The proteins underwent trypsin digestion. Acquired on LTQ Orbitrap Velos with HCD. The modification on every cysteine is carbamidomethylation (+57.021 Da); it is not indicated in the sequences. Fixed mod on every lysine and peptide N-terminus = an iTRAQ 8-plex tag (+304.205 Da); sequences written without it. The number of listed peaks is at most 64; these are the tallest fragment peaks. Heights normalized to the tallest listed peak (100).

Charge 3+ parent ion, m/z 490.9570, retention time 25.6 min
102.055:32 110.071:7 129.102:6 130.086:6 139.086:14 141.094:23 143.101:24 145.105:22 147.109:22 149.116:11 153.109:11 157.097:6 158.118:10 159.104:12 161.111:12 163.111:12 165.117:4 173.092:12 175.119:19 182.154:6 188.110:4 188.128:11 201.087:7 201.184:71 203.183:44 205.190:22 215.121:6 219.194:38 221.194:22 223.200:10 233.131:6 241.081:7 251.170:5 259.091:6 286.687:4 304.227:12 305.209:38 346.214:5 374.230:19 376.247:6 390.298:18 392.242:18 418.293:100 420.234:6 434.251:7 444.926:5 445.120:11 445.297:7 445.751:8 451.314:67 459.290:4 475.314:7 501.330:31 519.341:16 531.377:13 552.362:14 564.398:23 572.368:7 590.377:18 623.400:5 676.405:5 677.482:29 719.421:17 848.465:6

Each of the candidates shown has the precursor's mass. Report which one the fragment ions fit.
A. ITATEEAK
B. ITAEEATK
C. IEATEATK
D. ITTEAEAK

Answer: B

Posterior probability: 0.99
Interpreted peaks: [(451.314, "y1"), (552.362, "y2"), (623.400, "y3"), (418.293, "b1"), (519.341, "b2"), (590.377, "b3"), (719.421, "b4"), (848.465, "b5"), (501.330, "b2-H2O"), (572.368, "b3-H2O"), (390.298, "a1"), (102.055, "immonium E"), (305.209, "tag ion")]